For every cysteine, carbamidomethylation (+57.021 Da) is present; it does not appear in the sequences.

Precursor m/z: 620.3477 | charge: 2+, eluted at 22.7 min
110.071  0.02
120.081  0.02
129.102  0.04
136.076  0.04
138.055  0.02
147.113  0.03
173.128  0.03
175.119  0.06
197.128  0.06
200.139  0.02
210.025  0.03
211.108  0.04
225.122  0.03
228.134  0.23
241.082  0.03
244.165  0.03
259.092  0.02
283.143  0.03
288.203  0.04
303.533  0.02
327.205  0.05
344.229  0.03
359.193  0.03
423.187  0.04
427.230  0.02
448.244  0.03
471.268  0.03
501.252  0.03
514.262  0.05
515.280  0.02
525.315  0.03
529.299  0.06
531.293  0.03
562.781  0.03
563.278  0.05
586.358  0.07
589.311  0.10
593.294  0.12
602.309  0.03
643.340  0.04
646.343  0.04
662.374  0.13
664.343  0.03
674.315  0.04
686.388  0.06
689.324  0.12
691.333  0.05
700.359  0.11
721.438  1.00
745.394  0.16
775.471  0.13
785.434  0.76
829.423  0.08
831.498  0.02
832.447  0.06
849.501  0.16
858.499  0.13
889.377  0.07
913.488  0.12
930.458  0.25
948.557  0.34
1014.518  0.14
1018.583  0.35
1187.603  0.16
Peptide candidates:
1. INVQPVGIM[+15.9949]PR (confident, 99%)
Formula: C54H94N16O15S; Matched intensity: 44%; Order not shown by the fragments: I1-N2, P5-V6, G7-P10
Explained peaks: 175.119 y1; 200.139 a2; 211.108 b2-NH3; 228.134 b2; 327.205 b3; 525.315 y5-CH4SO; 589.311 y5; 721.438 y7-CH4SO; 785.434 y7; 913.488 y8; 948.557 y9-CH4SO

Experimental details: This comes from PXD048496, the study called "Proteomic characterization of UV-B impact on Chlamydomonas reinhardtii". The specimen is from Chlamydomonas reinhardtii. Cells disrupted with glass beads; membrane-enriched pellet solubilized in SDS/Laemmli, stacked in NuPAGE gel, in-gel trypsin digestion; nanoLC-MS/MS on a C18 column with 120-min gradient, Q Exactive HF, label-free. Sample conditions: material: cells, membrane-enriched pellet; treatment: control (UV-B blocked); time: 16 h; medium: High Salt Medium. Digestion of the proteins employed trypsin. MS instrument: Q Exactive HF.